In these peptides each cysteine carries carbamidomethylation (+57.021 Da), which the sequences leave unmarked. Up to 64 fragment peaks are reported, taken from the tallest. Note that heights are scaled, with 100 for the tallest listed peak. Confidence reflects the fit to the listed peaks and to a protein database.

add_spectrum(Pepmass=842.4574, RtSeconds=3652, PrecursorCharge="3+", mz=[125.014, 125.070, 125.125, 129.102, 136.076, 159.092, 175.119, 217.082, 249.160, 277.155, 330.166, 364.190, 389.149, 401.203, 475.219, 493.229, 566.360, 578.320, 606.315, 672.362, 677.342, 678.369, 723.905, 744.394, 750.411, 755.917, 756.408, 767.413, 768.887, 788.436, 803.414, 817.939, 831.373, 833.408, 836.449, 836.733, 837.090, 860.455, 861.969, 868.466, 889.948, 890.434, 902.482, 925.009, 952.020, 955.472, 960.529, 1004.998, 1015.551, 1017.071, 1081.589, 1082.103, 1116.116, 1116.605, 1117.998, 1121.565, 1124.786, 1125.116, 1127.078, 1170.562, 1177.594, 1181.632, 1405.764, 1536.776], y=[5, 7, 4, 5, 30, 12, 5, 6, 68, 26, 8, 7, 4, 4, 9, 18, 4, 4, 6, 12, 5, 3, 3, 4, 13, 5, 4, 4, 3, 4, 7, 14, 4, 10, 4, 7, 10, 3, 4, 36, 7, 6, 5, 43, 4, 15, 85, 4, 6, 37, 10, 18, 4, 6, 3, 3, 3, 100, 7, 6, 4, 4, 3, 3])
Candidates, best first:
1. YISEIAITTRPHQIVMPSAIER (firm, 99%)
Modifications: none; Calculated mass: 2524.3472 Da; Precursor mass error: +1.3 ppm; Matched intensity: 77%; Bond coverage: 14 of 21; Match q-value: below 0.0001; Protein's organism: Mus musculus; Neutral mass: 2524.350 Da; Stretches of unproven order: R10-Q13, P17-E21
Fragment annotation: 1125.116 y20 2+ | 960.529 y17 2+ | 249.160 a2 | 925.009 y16 2+ | 1017.071 y18 2+ | 868.466 y15 2+ | 136.076 imm Y | 277.155 b2 | 493.229 b4 | 817.939 y14 2+ | 750.411 y20 3+ | 672.362 y6 | 1081.589 y19 2+ | 475.219 b4-H2O | 330.166 internal ISE | 364.190 b3 | 803.414 y7 | 1116.605 y20-NH3 2+ | 217.082 internal SE | 606.315 b5 | 1015.551 y9 | 175.119 y1 | 755.917 b13 2+ | 902.482 y8 | 677.342 b6 | 1181.632 y21 2+ | 767.413 y13 2+ | 578.320 a5 | 401.203 internal SEIA | 1116.116 y20-H2O 2+ | 952.020 y17-NH3 2+ | 836.449 precursor-H2O 3+ | 861.969 b15 2+

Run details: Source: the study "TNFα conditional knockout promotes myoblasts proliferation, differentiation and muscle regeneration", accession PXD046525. Sampled organism(s): Mus musculus. Conditions of this sample: material: primary myoblasts; genotype: floxed control (Tnf flox); time: 2 days differentiation; extract: cytoplasmic protein fraction. Peptides were generated by digestion with trypsin. Instrument: Orbitrap Exploris 480, HCD.